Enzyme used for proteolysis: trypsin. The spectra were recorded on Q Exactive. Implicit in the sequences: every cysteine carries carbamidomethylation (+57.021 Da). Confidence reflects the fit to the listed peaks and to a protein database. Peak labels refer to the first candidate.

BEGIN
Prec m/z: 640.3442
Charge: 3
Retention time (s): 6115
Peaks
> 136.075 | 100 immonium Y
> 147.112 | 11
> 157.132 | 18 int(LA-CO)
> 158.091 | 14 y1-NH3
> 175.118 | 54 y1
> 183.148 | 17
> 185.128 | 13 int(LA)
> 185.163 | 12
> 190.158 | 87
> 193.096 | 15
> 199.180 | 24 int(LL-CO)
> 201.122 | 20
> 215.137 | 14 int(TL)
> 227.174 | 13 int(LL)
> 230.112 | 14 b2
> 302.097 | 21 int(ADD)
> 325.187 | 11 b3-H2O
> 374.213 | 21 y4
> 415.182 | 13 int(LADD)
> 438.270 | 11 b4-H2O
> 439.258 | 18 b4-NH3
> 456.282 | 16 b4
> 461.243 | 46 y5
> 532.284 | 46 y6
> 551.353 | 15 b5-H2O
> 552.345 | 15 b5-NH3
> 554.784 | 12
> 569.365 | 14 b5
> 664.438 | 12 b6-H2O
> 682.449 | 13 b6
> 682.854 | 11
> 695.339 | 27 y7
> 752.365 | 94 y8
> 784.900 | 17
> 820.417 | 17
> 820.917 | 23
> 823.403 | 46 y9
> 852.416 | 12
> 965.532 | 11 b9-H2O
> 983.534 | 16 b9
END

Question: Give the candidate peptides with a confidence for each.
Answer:
  QTLLLLADDLAGYASAGAR	confident, 99%

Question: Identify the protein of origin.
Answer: Ribosomal protein L11 methyltransferase (prmA, A0A0K2G996), residues 221 to 239.

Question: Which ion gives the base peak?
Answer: m/z 136.075 represents immonium Y, namely the immonium ion of tyrosine.

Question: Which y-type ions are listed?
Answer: y1, y4, y5, y6, y7, y8 and y9.